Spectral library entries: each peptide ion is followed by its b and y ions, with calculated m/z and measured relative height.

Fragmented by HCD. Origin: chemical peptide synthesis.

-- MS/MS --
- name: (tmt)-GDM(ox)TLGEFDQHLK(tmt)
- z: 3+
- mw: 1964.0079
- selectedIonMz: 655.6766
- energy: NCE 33
m/z (Th) | norm. int. | Ion
:--- | :--- | :---
287.192 | 2 | b1
313.713 | 55 | y3++
376.276 | 82 | y1
377.742 | 17 | y4++
402.219 | 12 | b2
435.256 | 12 | y5++
489.360 | 100 | y2
508.790 | 23 | y6++
549.254 | 5 | b3
573.311 | 4 | y7++
601.822 | 7 | y8++
626.419 | 45 | y3
658.364 | 6 | y9++
708.888 | 2 | y10++
738.835 | 12 | b11++
754.477 | 6 | y4
763.386 | 18 | b5
782.406 | 2 | y11++
795.377 | 4 | b12++
820.407 | 7 | b6
869.504 | 8 | y5
949.450 | 17 | b7
1016.573 | 3 | y6
1096.518 | 3 | b8
1202.637 | 3 | y8
1211.545 | 11 | b9
1339.604 | 7 | b10

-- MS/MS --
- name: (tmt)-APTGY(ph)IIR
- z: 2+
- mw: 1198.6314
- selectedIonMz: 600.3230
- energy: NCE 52
m/z (Th) | norm. int. | Ion
:--- | :--- | :---
175.119 | 100 | y1
288.203 | 15 | y2
301.207 | 73 | b1
398.260 | 4 | b2
401.287 | 5 | y3
556.329 | 46 | b4
701.338 | 4 | y5
799.359 | 7 | b5
802.386 | 3 | y6
899.439 | 4 | y7

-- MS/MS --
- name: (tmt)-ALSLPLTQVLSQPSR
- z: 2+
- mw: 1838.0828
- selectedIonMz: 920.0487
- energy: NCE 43
m/z (Th) | norm. int. | Ion
:--- | :--- | :---
175.119 | 21 | y1
262.151 | 2 | y2
301.207 | 100 | b1
359.204 | 26 | y3
414.291 | 63 | b2
487.262 | 5 | y4
501.323 | 91 | b3
574.294 | 8 | y5
614.407 | 43 | b4
687.378 | 6 | y6
711.460 | 3 | b5
786.447 | 4 | y7
824.544 | 7 | b6
914.505 | 3 | y8
925.592 | 4 | b7
1015.553 | 4 | y9
1053.651 | 3 | b8
1128.637 | 2 | y10
1152.719 | 1 | b9
1225.690 | 20 | y11
1338.774 | 3 | y12
1425.806 | 4 | y13
1538.890 | 1 | y14

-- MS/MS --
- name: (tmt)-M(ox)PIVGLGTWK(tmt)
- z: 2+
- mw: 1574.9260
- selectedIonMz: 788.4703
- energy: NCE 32
m/z (Th) | norm. int. | Ion
:--- | :--- | :---
376.276 | 60 | y1
377.206 | 84 | b1
562.355 | 29 | y2
587.342 | 11 | b3
600.371 | 11 | y9++
663.403 | 16 | y3
686.411 | 13 | b4
720.424 | 45 | y4
743.432 | 8 | b5
833.508 | 15 | y5
856.516 | 4 | b6
890.530 | 79 | y6
913.538 | 2 | b7
989.598 | 39 | y7
1014.586 | 4 | b8
1102.682 | 7 | y8
1199.735 | 100 | y9

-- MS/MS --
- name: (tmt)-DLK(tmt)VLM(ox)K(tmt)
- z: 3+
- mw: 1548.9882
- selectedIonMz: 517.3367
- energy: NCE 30
m/z (Th) | norm. int. | Ion
:--- | :--- | :---
318.701 | 2 | y3++
345.197 | 69 | b1
376.276 | 28 | y1
408.273 | 63 | b3++
457.807 | 100 | b4++
514.349 | 100 | b5++
523.311 | 25 | y2
546.864 | 20 | y5++
587.867 | 16 | b6++
603.406 | 66 | y6++
636.395 | 26 | y3
735.464 | 12 | y4
1027.692 | 4 | b5

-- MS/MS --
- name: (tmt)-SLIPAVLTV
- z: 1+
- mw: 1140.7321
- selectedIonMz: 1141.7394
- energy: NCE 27
m/z (Th) | norm. int. | Ion
:--- | :--- | :---
317.202 | 3 | b1
430.286 | 17 | b2
543.370 | 100 | b3
599.376 | 18 | y6
640.423 | 2 | b4
711.460 | 13 | b5
712.460 | 2 | y7
810.529 | 28 | b6
923.613 | 22 | b7
1024.660 | 10 | b8

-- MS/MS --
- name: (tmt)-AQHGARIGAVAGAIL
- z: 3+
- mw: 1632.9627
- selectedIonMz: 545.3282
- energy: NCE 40
m/z (Th) | norm. int. | Ion
:--- | :--- | :---
132.102 | 8 | y1
245.186 | 5 | y2
301.207 | 6 | b1
425.746 | 3 | b6++
429.266 | 5 | b2
510.799 | 3 | b8++
546.317 | 23 | b9++
566.325 | 2 | b3
595.851 | 23 | b10++
631.370 | 23 | b11++
659.881 | 100 | b12++
695.399 | 26 | b13++
1318.754 | 1 | b12
1389.791 | 1 | b13

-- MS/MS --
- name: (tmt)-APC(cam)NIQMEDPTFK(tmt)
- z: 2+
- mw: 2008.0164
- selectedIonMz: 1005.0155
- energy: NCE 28
m/z (Th) | norm. int. | Ion
:--- | :--- | :---
301.207 | 33 | b1
376.276 | 19 | y1
398.260 | 1 | b2
523.344 | 6 | y2
558.291 | 2 | b3
624.392 | 1 | y3
672.334 | 5 | b4
721.445 | 100 | y4
785.418 | 9 | b5
836.472 | 8 | y5
854.915 | 23 | y12++
913.476 | 7 | b6
965.514 | 6 | y6
1044.517 | 3 | b7
1096.555 | 6 | y7
1173.559 | 4 | b8
1224.613 | 4 | y8
1288.586 | 35 | b9
1451.740 | 1 | y10
1708.824 | 3 | y12

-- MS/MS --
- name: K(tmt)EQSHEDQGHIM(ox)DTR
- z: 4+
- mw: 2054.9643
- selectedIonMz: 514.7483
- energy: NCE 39
m/z (Th) | norm. int. | Ion
:--- | :--- | :---
175.119 | 7 | y1
244.158 | 4 | b2++
276.167 | 100 | y2
391.194 | 10 | y3
420.232 | 7 | b5++
423.200 | 3 | y7++
452.198 | 5 | y11+++
469.227 | 13 | b10+++
484.754 | 9 | b6++
487.308 | 46 | b2
538.229 | 12 | y4
542.267 | 16 | b7++
594.276 | 7 | b13+++
606.296 | 13 | b8++
615.366 | 11 | b3
634.807 | 34 | b9++
651.313 | 9 | y5
677.794 | 7 | y11++
702.398 | 12 | b4
703.337 | 9 | b10++

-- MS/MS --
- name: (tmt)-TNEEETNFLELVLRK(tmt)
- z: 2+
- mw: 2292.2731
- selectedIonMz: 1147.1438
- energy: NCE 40
m/z (Th) | norm. int. | Ion
:--- | :--- | :---
331.218 | 48 | b1
376.276 | 100 | y1
445.261 | 37 | b2
532.377 | 16 | y2
574.303 | 53 | b3
645.461 | 10 | y3
703.346 | 57 | b4
744.529 | 16 | y4
832.389 | 50 | b5
857.613 | 47 | y5
933.436 | 22 | b6
959.510 | 6 | b14++
986.656 | 19 | y6
1047.479 | 55 | b7
1099.740 | 25 | y7
1194.548 | 37 | b8
1246.808 | 22 | y8
1307.632 | 16 | b9
1360.851 | 22 | y9
1436.674 | 21 | b10
1461.899 | 26 | y10
1549.758 | 6 | b11
1590.942 | 22 | y11
1719.984 | 9 | y12